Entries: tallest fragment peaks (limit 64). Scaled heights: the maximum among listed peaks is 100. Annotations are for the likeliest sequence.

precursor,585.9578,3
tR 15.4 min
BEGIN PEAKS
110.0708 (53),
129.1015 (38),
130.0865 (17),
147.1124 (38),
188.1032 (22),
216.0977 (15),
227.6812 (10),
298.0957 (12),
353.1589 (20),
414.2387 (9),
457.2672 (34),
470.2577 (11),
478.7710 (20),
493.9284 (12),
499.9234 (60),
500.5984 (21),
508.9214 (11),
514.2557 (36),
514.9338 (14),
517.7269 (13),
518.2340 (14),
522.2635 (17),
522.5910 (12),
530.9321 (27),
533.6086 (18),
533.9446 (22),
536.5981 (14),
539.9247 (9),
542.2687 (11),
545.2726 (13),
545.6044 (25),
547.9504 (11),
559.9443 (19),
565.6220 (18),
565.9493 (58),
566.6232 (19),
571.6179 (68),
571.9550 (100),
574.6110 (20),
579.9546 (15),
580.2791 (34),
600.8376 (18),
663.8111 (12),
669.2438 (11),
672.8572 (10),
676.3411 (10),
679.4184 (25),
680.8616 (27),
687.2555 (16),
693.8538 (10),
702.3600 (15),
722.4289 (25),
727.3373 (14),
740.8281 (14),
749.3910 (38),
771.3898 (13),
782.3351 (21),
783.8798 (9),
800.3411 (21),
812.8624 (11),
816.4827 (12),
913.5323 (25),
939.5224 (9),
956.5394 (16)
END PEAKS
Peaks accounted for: 110.07 [imm. H], 129.10 [y1-H2O+], 130.09 [y1-NH3+], 147.11 [y1+], 188.10 [a2+], 216.10 [b2+], 353.16 [b3+], 470.26 [y7-NH3++], 478.77 [y7++], 517.73 [b9++], 547.95 [y13+++], 579.95 [parent-H2O+++], 580.28 [parent-NH3+++], 669.24 [b6-H2O+], 687.26 [b6+], 693.85 [y11-NH3++], 702.36 [y11++], 722.43 [y5+], 782.34 [b7-H2O+], 800.34 [b7+], 939.52 [y7-NH3+], 956.54 [y7+]
Call: NTHC[Carbamidomethyl]SSLPHYQK[Carbamyl]LK, less likely

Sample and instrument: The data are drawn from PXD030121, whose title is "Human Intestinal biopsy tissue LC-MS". The sample comes from Homo sapiens. Conditions of this sample: material: colon biopsy tissue; clinical group: severe ulcerative colitis; treatment: none (no infliximab history). Proteolytic enzyme: trypsin. Mass spectrometer Orbitrap Exploris 480, fragmentation HCD.